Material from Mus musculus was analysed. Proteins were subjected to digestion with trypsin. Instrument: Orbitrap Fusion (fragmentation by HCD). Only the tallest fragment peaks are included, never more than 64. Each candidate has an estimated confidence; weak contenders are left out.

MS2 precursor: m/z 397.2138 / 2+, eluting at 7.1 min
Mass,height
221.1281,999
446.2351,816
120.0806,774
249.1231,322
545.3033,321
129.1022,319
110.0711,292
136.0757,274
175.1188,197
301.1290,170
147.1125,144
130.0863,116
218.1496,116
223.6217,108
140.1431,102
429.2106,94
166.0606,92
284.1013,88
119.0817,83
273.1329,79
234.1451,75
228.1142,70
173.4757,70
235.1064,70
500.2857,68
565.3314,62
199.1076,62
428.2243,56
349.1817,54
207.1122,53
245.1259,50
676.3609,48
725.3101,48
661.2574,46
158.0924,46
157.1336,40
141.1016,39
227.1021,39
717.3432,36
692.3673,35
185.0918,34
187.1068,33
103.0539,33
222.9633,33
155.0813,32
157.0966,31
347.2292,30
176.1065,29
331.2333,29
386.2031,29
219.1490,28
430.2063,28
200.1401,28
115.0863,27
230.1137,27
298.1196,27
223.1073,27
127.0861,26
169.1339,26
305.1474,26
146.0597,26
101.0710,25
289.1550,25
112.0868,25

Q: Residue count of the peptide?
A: The peptide is 7 residues long.

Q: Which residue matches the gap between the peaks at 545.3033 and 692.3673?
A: Here the gap is 147.0640, a match for phenylalanine (F) with its residue mass of 147.0684.

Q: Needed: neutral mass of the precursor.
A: Mass (neutral) 792.413 Da, computed as (m/z − 1.00728) × 2.

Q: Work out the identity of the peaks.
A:
- 175.1188: y1
- 349.1817: y3
- 446.2351: y4
- 223.6217: y4^2
- 545.3033: y5
- 692.3673: y6
- 249.1231: b2
- 158.0924: y1-17
- 245.1259: y2-17
- 428.2243: y4-18
- 429.2106: y4-17
- 221.1281: a2
- 157.0966: internal-PS-28
- 185.0918: internal-PS
- 112.0868: R-17 immonium
- 120.0806: F immonium

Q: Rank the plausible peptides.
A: TFVPSSR (confidence 99%)

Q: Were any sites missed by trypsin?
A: No.

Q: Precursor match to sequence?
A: m/z (calc) = 397.2138; error = +0.1 ppm.

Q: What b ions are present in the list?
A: b2.